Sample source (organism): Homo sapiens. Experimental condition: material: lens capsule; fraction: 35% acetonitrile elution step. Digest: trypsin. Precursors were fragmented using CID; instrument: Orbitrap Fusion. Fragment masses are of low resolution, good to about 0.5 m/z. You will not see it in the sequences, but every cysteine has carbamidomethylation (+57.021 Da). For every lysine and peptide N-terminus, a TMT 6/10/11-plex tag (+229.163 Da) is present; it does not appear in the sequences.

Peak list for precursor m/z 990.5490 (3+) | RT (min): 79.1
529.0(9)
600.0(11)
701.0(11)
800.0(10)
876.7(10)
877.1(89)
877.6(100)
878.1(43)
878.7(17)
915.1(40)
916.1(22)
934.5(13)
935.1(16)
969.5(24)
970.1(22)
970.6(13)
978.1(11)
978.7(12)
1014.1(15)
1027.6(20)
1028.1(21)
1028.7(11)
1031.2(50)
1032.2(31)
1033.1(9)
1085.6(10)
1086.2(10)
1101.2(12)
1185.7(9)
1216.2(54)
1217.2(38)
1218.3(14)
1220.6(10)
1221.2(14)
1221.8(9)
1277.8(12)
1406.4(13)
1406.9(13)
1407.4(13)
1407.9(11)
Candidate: WLATVDVSDMFSKPQSETLK
Estimated confidence: almost certain, 99%
Other possibilities: n/a
Mods: only the fixed ones | Theoretical neutral mass: 2968.6188 Da | Share of listed intensity explained: 57% | Bond coverage: 10 of 19 | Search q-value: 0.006 | Organism: Homo sapiens | Measured neutral mass: 2968.625 Da | Cleavage: one end was not made by the enzyme | Stretches of unproven order: M10-K13, P14-K20
Fragment ions: 529.0 -> b2, 600.0 -> b3, 701.0 -> b4, 800.0 -> b5, 877.6 -> y11^2+, 915.1 -> b6, 916.1 -> b6 13C, 935.1 -> y12^2+, 978.7 -> y13^2+, 1014.1 -> b7 or y7-NH3, 1028.1 -> y14^2+, 1031.2 -> y7, 1032.2 -> y7 13C, 1085.6 -> y15^2+, 1101.2 -> b8, 1185.7 -> y17^2+, 1216.2 -> b9, 1217.2 -> b9 13C, 1221.2 -> y18^2+, 1277.8 -> y19^2+